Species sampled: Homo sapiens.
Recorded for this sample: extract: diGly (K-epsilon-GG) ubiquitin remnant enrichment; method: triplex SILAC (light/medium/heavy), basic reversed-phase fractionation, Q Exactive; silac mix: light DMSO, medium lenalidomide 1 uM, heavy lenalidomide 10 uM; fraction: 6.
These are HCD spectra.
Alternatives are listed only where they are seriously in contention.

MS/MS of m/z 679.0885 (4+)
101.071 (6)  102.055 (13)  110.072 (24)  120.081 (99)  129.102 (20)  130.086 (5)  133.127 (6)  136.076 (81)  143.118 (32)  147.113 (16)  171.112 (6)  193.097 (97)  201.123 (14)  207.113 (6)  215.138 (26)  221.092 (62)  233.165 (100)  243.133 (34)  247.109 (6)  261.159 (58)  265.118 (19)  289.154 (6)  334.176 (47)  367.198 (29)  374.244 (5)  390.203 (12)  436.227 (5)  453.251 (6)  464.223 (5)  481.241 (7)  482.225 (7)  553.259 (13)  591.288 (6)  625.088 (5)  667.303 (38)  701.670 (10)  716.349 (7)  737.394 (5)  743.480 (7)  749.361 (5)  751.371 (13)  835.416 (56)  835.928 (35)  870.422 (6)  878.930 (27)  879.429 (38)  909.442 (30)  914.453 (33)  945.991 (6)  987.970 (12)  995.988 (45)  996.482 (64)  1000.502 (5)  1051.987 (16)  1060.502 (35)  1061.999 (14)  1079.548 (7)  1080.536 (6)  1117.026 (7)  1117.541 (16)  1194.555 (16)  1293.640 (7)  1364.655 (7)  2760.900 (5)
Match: GYIFLEYASPAHAVDAVKN(+0.98)ADGYKL
Conf.: very likely, 90%
Next best: -
Molecular formula: C126H185N29O38
Theoretical neutral mass: 2712.3435 Da
Mass error: -6.9 ppm
Protein match: Eukaryotic translation initiation factor 3 subunit B (EIF3B, P55884)
Neutral mass: 2712.325 Da
Residues whose order the peaks leave open: G1-Y2, P10-A13, V14-D15, A16-V17, K18-D21, G22-L25
Peak labels: y8 909.442 | y10 1079.548 | y12 1293.640 | y16(2+) 835.416 | y17(2+) 878.930 | y18(2+) 914.453 | y19(2+) 995.988 | y20(2+) 1060.502 | b2 221.092 | b3 334.176 | b4 481.241 | b21(2+) 1117.541 | y5-H2O(2+) 289.154 | y17-NH3(2+) 870.422 | y20-NH3(2+) 1051.987 | b11-H2O 1194.555 | b14-H2O(2+) 751.371 | a2 193.097 | int. AV-CO 143.118 | int. AV 171.112 | int. LE-CO 215.138 | int. IF-CO 233.165 | int. LE 243.133 | int. IF 261.159 | int. FLEY 553.259 | imm. E 102.055 | imm. H 110.072 | imm. F 120.081 | imm. Y 136.076 | y17(2+) 13C 879.429 | y19(2+) 13C 996.482